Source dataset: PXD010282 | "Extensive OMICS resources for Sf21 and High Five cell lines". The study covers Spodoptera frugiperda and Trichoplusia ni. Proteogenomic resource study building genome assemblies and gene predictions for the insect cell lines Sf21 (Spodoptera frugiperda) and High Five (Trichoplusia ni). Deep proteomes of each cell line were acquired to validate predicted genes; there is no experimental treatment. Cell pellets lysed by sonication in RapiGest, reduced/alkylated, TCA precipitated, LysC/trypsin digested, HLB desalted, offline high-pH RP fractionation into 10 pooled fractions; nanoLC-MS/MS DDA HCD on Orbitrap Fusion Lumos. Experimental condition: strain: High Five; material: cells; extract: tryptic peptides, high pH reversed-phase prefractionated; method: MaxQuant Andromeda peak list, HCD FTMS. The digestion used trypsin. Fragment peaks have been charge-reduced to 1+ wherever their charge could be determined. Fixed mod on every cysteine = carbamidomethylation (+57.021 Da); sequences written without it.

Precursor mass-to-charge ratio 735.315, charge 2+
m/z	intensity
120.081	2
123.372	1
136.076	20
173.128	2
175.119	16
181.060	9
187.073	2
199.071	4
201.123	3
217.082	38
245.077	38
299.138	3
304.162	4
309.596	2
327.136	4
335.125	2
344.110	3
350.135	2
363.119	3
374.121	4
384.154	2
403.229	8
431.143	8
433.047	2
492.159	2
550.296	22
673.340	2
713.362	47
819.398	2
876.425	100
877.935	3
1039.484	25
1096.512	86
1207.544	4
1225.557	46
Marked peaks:
mz,ion
175.119,y1 +R
304.162,y2 +E
403.229,y3 +V
550.296,y4 +F
713.362,y5 +Y
876.425,y6 +Y
1039.484,y7 +Y
1096.512,y8 +G
1225.557,y9 +E
245.077,b2 +DE
374.121,b3 +E
431.143,b4 +G
1207.544,y9-18
217.082,a2
187.073,int. EG
299.138,int. YY-28
327.136,int. YY
350.135,int. EGY
384.154,int. GYY
120.081,immonium F
136.076,immonium Y
Top candidate: DEEGYYYFVER
Certainty: 0.99
Runners-up: none in contention
Formula: C68H88N14O23
Protein match: Luciferin 4-monooxygenase-like (LOC113493425, A0A7E5VFZ4)
Location: 416-426
Species: Trichoplusia ni